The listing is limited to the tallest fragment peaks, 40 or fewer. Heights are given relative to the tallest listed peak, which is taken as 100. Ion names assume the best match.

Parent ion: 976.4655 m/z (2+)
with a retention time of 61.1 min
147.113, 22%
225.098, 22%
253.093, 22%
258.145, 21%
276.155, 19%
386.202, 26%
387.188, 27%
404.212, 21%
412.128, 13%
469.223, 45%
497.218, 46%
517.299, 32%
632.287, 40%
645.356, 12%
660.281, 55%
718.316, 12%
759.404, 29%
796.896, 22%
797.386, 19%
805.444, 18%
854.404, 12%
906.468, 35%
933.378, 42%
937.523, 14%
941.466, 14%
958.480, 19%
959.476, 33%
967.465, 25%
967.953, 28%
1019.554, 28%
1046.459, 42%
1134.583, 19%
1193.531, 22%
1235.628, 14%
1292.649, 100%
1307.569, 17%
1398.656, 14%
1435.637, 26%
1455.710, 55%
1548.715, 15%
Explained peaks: 1292.649 -> y11 | 660.281 -> b5 | 1455.710 -> y12 | 497.218 -> b4 | 469.223 -> a4 | 1046.459 -> b9 | 933.378 -> b8 | 632.287 -> a5 | 906.468 -> y7 | 517.299 -> y4 | 759.404 -> y6 | 967.953 -> p-NH3^2 | 1019.554 -> y8 | 387.188 -> y3-NH3 | 1435.637 -> b12 | 386.202 -> y3-H2O | 967.465 -> p-H2O^2 | 1193.531 -> b10 | 796.896 -> y13^2 | 225.098 -> internal DH-CO | 147.113 -> y1 | 253.093 -> internal DH | 258.145 -> y2-H2O | 404.212 -> y3 | 276.155 -> y2 | 1134.583 -> y9 | 1307.569 -> b11 | 1548.715 -> b13 | 1235.628 -> y10 | 854.404 -> y14^2 | 645.356 -> y5 | 718.316 -> b12^2
Match: LMDHYGTDIFNQLQEK
Reliability: near certain, 99%
Modified residues: none | Theoretical neutral mass: 1950.9146 Da | Error: +1.0 ppm | Bonds covered: 14 of 15 | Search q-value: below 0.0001 | Neutral mass: 1950.916 Da | Order taken from the database: L1-M2

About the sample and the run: This one is from Maribacter sp. MAR_2009_72. Sample details: strain: MAR_2009_72 (DSM 29384); material: cells; medium: HaHa_100V with 0.3 g/L casamino acids; treatment: galactose; dose: 2 g/L; time: harvest at OD600 0.25. The protein sample was treated with trypsin for digestion. Fragmentation: HCD; instrument: Q Exactive HF.